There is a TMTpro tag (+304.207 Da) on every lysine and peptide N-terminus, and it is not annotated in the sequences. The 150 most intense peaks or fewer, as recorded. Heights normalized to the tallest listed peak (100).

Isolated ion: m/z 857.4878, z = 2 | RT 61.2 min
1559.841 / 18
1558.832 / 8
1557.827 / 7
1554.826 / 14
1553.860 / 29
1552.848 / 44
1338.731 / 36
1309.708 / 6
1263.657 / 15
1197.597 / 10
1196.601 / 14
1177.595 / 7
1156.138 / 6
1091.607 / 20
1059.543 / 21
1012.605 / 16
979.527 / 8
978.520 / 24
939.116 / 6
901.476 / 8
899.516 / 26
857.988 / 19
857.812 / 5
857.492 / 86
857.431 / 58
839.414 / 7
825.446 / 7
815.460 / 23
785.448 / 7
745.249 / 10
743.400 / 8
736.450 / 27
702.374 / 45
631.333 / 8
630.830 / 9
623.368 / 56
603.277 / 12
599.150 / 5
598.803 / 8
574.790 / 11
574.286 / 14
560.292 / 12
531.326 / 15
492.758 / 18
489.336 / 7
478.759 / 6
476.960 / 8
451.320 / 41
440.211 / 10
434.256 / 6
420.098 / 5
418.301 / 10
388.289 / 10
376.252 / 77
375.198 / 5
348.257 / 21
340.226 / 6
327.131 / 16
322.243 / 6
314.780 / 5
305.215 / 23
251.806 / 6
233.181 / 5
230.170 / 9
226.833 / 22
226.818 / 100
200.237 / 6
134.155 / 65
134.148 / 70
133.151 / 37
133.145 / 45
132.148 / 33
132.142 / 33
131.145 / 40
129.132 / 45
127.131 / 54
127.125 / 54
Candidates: {"APNDIYIGDK": "99%"}
Chemical formula: C65[13C]14H126N14[15N]4O23 | Calculated monoisotopic mass: 1712.9594 Da | Bond coverage: 6 of 9 | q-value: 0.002
Peak labels:
reporter	127.125
reporter	127.131
reporter	129.132
reporter	131.145
reporter	132.142
reporter	132.148
reporter	133.145
reporter	133.151
reporter	134.148
reporter	134.155
intact tag	305.215
int(PND)	327.131
a1	348.257
b1	376.252
int(PNDI)	440.211
y1	451.320
int(PNDIY)	603.277
y3	623.368
b4	702.374
y4	736.450
b5	815.460
precursor^2	857.492
precursor^2 13C	857.988
y5	899.516
b6	978.520
b6 13C	979.527
y6	1012.605
b7	1091.607
b9	1263.657
y9	1338.731

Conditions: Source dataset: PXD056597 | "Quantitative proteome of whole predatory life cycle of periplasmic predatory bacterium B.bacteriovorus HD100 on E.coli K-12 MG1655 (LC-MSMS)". Sample from Bdellovibrio bacteriovorus HD100. Sample details: strain: HD100 and K-12 MG1655; material: cell pellet; genotype: wild type; medium: Ca/HEPES buffer. Proteins were proteolysed with trypsin. Analysis was carried out on Orbitrap Fusion Lumos.